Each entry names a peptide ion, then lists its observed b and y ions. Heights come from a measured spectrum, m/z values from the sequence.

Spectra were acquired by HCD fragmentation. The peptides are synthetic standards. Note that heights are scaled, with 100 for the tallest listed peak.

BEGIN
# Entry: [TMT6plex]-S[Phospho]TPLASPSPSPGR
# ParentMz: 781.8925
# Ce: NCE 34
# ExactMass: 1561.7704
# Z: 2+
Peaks
175.1190 ... 90 [y1]
329.1932 ... 36 [y3]
392.7010 ... 4 [y8++]
397.1686 ... 47 [b1]
498.2162 ... 6 [b2]
513.2780 ... 35 [y5]
600.3100 ... 11 [y6]
697.3628 ... 55 [y7]
708.3531 ... 7 [b4]
779.3902 ... 13 [b5]
784.3948 ... 36 [y8]
855.4319 ... 29 [y9]
866.4222 ... 5 [b6]
968.5160 ... 7 [y10]
1065.5687 ... 100 [y11]
1166.6165 ... 33 [y12]
1388.6660 ... 13 [b12]
END

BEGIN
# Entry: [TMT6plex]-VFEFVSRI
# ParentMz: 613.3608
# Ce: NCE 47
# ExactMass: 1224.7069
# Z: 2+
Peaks
132.1019 ... 2 [y1]
288.2030 ... 6 [y2]
329.2386 ... 40 [b1]
375.2350 ... 5 [y3]
474.3035 ... 3 [y4]
476.3070 ... 31 [b2]
547.8134 ... 4 [b7++]
605.3496 ... 100 [b3]
621.3719 ... 12 [y5]
750.4145 ... 4 [y6]
752.4180 ... 41 [b4]
851.4865 ... 7 [b5]
897.4828 ... 7 [y7]
END

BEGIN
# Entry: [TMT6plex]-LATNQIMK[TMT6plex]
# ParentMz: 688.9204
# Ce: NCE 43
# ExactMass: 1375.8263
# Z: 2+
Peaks
343.2543 ... 100 [b1]
376.2757 ... 73 [y1]
414.2914 ... 60 [b2]
482.2784 ... 1 [y6++]
507.3162 ... 55 [y2]
515.3391 ... 26 [b3]
620.4003 ... 19 [y3]
629.3820 ... 31 [b4]
748.4589 ... 7 [y4]
757.4406 ... 41 [b5]
862.5018 ... 6 [y5]
870.5247 ... 10 [b6]
963.5494 ... 5 [y6]
1001.5651 ... 4 [b7]
1034.5865 ... 6 [y7]
END

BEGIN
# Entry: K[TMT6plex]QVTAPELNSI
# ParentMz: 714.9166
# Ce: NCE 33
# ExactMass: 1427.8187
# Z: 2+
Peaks
219.1339 ... 8 [y2]
333.1768 ... 4 [y3]
379.2421 ... 4 [b5++]
427.7685 ... 2 [b6++]
446.2609 ... 2 [y4]
486.3238 ... 14 [b2]
492.2898 ... 4 [b7++]
548.8318 ... 5 [b8++]
585.3922 ... 18 [b3]
605.8533 ... 3 [b9++]
649.3693 ... 13 [b10++]
672.3563 ... 25 [y6]
686.4398 ... 32 [b4]
743.3934 ... 3 [y7]
757.4769 ... 100 [b5]
983.5723 ... 20 [b7]
1096.6564 ... 12 [b8]
1210.6993 ... 2 [b9]
END

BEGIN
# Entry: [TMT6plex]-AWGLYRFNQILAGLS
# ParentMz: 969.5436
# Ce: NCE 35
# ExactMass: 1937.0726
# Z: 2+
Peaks
219.1339 ... 9 [y2]
276.1554 ... 3 [y3]
301.2073 ... 66 [b1]
347.1925 ... 3 [y4]
460.2766 ... 4 [y5]
487.2866 ... 20 [b2]
544.3081 ... 13 [b3]
562.3162 ... 2 [b7++]
619.3376 ... 15 [b8++]
657.3922 ... 24 [b4]
683.3669 ... 100 [b9++]
726.4039 ... 27 [y13++]
739.9089 ... 91 [b10++]
796.4510 ... 87 [b11++]
819.4435 ... 1 [y14++]
820.4555 ... 13 [b5]
831.9695 ... 57 [b12++]
860.4802 ... 88 [b13++]
917.0223 ... 18 [b14++]
976.5566 ... 2 [b6]
1118.6317 ... 2 [y10]
1237.6680 ... 3 [b8]
1281.6949 ... 3 [y11]
1365.7266 ... 5 [b9]
1394.7791 ... 1 [y12]
1451.8005 ... 9 [y13]
1478.8105 ... 4 [b10]
1591.8947 ... 1 [b11]
1637.8799 ... 5 [y14]
END

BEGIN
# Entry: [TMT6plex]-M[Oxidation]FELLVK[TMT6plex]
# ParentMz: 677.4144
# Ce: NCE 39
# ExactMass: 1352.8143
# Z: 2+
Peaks
376.2757 ... 100 [y1]
377.2056 ... 20 [b1]
475.3441 ... 58 [y2]
524.2740 ... 4 [b2]
588.4282 ... 43 [y3]
653.3166 ... 13 [b3]
701.5123 ... 32 [y4]
766.4007 ... 8 [b4]
830.5549 ... 14 [y5]
879.4847 ... 7 [b5]
977.6233 ... 22 [y6]
978.5532 ... 4 [b6]
END

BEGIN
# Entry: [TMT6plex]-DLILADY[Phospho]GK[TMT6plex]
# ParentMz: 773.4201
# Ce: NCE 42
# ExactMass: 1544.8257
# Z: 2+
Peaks
345.1971 ... 100 [b1]
376.2757 ... 62 [y1]
433.2972 ... 16 [y2]
458.2812 ... 81 [b2]
571.3653 ... 56 [b3]
676.3268 ... 19 [y3]
684.4493 ... 26 [b4]
755.4865 ... 12 [b5]
791.3538 ... 10 [y4]
862.3909 ... 16 [y5]
870.5134 ... 15 [b6]
975.4750 ... 10 [y6]
1088.5591 ... 3 [y7]
1113.5431 ... 1 [b7]
1201.6431 ... 3 [y8]
END

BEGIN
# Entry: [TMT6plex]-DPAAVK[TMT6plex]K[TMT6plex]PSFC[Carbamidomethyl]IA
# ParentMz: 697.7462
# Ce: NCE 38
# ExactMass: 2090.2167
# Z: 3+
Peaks
203.1390 ... 2 [y2]
345.1971 ... 100 [b1]
442.2499 ... 4 [b2]
513.2870 ... 8 [b3]
520.8289 ... 9 [b6++]
584.3242 ... 16 [b4]
683.3926 ... 9 [b5]
694.3229 ... 6 [y6]
699.4578 ... 7 [b7++]
704.9230 ... 3 [y8++]
754.4572 ... 2 [y9++]
789.9757 ... 3 [y10++]
874.0207 ... 19 [y12++]
1040.6505 ... 3 [b6]
1051.5808 ... 6 [y7]
END

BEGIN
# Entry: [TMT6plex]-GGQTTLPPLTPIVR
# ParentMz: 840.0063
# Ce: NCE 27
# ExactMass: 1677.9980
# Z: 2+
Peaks
175.1190 ... 24 [y1]
274.1874 ... 2 [y2]
287.1917 ... 7 [b1]
344.2131 ... 5 [b2]
472.2717 ... 15 [b3]
484.3242 ... 12 [y4]
573.3194 ... 11 [b4]
585.3719 ... 5 [y5]
674.3671 ... 23 [b5]
787.4511 ... 100 [b6]
795.5087 ... 7 [y7]
884.5039 ... 3 [b7]
892.5615 ... 85 [y8]
1005.6455 ... 7 [y9]
1094.6407 ... 3 [b9]
1195.6884 ... 8 [b10]
1207.7408 ... 5 [y11]
1392.8209 ... 2 [y13]
1504.8937 ... 4 [b13]
END